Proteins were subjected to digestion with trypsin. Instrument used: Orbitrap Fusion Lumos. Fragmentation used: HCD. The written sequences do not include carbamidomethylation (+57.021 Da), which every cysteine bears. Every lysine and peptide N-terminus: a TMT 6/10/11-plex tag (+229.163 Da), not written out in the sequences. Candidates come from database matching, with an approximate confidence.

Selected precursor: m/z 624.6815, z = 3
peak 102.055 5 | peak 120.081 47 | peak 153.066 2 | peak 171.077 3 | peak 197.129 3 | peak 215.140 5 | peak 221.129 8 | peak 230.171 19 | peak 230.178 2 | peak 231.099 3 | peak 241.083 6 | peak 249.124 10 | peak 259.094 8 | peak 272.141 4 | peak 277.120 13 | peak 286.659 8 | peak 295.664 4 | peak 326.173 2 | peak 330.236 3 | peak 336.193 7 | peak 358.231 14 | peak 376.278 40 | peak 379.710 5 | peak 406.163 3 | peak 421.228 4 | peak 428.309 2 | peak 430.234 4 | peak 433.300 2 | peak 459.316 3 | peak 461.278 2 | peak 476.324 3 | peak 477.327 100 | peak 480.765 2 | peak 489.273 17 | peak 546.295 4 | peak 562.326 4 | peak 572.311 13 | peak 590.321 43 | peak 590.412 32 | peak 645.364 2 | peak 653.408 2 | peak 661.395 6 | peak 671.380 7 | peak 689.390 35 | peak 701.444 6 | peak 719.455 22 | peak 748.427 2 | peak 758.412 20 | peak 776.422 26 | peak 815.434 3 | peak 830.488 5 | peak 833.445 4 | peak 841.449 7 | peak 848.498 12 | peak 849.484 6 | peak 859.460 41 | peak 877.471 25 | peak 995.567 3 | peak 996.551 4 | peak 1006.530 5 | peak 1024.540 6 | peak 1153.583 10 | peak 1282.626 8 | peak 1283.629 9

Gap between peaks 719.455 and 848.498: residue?
Gap of 129.043 observed, consistent with residue mass 129.043 for glutamate (E).

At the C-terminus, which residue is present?
Lysine, symbol K.

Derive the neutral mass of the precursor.
First m/z − 1.00728, then × 3: 1871.023 Da.

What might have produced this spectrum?
QMTVSTFEEITK (99%)

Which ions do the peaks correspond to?
y1 376.278, y2 477.327, y3 590.412, y4 719.455, y5 848.498, y6 995.567, b1 358.231, b2 489.273, b3 590.321, b4 689.390, b5 776.422, b6 877.471, b7 1024.540, b8 1153.583, b9 1282.626, y2-H2O 459.316, y4-H2O 701.444, y5-H2O 830.488, b3-H2O 572.311, b4-H2O 671.380, b5-H2O 758.412, b6-H2O 859.460, b7-H2O 1006.530, a1 330.236, a2 461.278, a3 562.326, a4 661.395, a5 748.427, a7 996.551, IT-H2O internal 197.129, IT internal 215.140, TF-CO internal 221.129, EE-CO internal 231.099, EE-H2O internal 241.083, TF internal 249.124, EE internal 259.094, FE internal 277.120, FEE internal 406.163, imm(E) 102.055, imm(F) 120.081, intact tag 230.171, b9 M+1 1283.629